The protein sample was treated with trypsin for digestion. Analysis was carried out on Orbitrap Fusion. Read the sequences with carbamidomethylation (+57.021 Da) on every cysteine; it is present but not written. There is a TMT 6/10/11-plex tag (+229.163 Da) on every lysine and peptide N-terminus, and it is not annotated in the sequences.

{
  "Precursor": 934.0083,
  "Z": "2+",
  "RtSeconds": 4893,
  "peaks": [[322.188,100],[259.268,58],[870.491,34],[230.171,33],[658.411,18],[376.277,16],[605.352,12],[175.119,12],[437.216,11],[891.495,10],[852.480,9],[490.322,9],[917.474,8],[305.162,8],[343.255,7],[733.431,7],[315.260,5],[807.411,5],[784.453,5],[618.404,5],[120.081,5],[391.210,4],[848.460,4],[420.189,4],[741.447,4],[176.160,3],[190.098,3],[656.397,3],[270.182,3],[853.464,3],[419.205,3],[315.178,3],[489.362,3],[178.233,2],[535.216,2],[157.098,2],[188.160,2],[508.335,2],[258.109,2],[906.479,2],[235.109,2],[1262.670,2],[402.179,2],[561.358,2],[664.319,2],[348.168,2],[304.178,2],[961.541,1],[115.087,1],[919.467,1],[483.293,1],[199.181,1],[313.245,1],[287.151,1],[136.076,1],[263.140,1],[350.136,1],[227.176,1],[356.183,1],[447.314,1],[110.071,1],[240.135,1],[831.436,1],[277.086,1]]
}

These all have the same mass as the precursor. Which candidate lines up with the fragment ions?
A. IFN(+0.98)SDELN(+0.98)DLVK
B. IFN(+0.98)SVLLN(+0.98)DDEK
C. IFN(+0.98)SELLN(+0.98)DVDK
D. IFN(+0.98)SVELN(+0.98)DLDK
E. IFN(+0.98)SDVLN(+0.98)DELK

Answer E: IFN(+0.98)SDVLN(+0.98)DELK. Ion matches (b and y): 6 for A, 5 for B, 5 for C, 5 for D and 12 for E.

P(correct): 0.99
Annotation:
- F immonium, 120.081
- whole tag, 230.171
- a1, 315.260
- b1, 343.255
- y1, 376.277
- y2, 489.362
- b2, 490.322
- b3, 605.352
- y3, 618.404
- y4, 733.431
- b5, 807.411
- y5-17, 831.436
- y5, 848.460
- b6, 906.479
- y6, 961.541
- y9, 1262.670